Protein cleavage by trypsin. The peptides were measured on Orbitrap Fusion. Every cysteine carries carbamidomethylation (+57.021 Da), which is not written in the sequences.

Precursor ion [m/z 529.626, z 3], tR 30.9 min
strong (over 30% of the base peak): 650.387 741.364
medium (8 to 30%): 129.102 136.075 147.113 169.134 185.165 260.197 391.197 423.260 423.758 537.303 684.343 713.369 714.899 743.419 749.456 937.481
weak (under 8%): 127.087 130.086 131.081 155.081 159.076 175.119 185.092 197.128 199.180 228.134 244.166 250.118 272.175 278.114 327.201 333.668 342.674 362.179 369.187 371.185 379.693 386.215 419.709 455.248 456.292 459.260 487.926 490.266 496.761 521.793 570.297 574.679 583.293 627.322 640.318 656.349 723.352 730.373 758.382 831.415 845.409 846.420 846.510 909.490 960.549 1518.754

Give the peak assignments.
y1+ (147.113) | y2+ (260.197) | y3+ (423.260) | y4+ (537.303) | y5+ (650.387) | y6+ (749.456) | y7+ (846.510) | y7++ (423.758) | y9+ (960.549) | y14++ (714.899) | b2+ (159.076) | b4+ (386.215) | b6+ (570.297) | b7+ (627.322) | b8+ (684.343) | b8++ (342.674) | b9+ (741.364) | b9++ (371.185) | b10++ (419.709) | b11+ (937.481) | y1-H2O+ (129.102) | y1-NH3+ (130.086) | b4-NH3+ (369.187) | b8-H2O++ (333.668) | b9-H2O+ (723.352) | b9-H2O++ (362.179) | a2+ (131.081) | a8+ (656.349) | a9+ (713.369) | a11+ (909.490) | GP-CO internal (127.087) | GP internal (155.081) | PV-CO internal (169.134) | PS internal (185.092) | PV internal (197.128) | IN internal (228.134) | NY-CO internal (250.118) | NY internal (278.114) | VIN internal (327.201) | INY internal (391.197) | VINY internal (490.266) | imm Y (136.075)

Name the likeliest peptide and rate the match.
- TGARPSGGGPVINYLK | almost certain

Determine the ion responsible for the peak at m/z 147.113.
m/z 147.113 is labelled y1+, which refers to the last residue (K), charge 1+.

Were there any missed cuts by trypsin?
Count: 0.

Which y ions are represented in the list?
y1, y2, y3, y4, y5, y6, y7, y9 and y14.